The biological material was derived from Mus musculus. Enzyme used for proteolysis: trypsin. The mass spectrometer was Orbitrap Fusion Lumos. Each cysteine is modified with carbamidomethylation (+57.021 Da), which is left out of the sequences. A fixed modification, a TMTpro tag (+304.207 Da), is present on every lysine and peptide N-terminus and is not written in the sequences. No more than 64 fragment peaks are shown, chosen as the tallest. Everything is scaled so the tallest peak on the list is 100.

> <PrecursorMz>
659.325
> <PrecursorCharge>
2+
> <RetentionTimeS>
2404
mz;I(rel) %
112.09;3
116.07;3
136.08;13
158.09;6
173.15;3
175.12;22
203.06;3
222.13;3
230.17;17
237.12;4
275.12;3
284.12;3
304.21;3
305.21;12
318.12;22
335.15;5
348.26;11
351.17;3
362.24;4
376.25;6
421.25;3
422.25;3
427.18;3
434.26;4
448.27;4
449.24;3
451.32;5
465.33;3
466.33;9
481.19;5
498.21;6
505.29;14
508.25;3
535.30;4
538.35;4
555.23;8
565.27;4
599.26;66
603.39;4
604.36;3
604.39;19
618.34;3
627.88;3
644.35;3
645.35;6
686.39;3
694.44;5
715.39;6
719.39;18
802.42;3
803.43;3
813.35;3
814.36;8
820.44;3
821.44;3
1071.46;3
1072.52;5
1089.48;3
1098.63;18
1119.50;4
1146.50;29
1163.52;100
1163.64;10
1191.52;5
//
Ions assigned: 175.12 is y1 +R | 335.15 is y2 +C | 498.21 is y3 +Y | 599.26 is y4 +T | 813.35 is y6 +VD | 376.25 is b1 +A | 505.29 is b2 +E | 604.36 is b3 +V | 719.39 is b4 +D | 820.44 is b5 +T | 158.09 is y1-NH3 | 318.12 is y2-NH3 | 481.19 is y3-NH3 | 802.42 is b5-H2O | 348.26 is a1 | 112.09 is imm. R-NH3 | 136.08 is imm. Y | 305.21 is tag ion
Top candidate: AEVDTYCR [confident, 99%]
Modified residues: only the fixed ones
Monoisotopic mass: 1316.6355 Da
Explained intensity: 39%
Bond coverage: 7 of 7
Protein match: MHC class II antigen E beta (H2-Eb1, A0A2Z4T259)
Species: Mus musculus
Order not fixed by the main ion series: none